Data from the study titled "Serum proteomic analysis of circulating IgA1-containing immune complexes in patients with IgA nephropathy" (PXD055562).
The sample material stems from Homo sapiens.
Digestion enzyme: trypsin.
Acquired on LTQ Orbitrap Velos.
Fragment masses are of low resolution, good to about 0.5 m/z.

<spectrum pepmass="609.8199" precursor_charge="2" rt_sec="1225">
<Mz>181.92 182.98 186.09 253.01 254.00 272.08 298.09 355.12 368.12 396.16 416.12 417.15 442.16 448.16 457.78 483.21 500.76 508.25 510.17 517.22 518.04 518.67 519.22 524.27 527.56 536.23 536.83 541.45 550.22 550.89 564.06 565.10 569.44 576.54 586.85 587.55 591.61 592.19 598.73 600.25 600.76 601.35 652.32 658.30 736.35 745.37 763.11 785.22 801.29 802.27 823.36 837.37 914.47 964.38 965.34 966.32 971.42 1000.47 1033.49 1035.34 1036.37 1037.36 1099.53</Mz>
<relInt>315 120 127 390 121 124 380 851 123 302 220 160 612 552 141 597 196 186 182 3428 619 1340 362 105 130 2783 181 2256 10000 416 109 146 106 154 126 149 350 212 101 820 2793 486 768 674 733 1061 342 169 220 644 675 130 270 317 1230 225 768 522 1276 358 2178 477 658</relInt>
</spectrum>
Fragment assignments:
483.21 y8^2
518.67 y9^2
600.76 parent-18^2
965.34 y8
966.32 y8 M+1
1036.37 y9
1037.36 y9 M+1
Candidate: (pyro)-QAAKPQPWGPR (prob. 0.85); else none of these (prob. 0.15)
Modified residues: cyclisation to pyroglutamate on the N-terminus
Molecular formula: C56H83N17O14
Monoisotopic mass: 1217.6305 Da
Mass error: -4.3 ppm
Share of listed intensity explained: 19%
Cleavages seen: 2 of 10
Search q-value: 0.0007
Protein match: Pericentrin (PCNT, O95613)
Stretches of unproven order: Q1-A2, K4-R11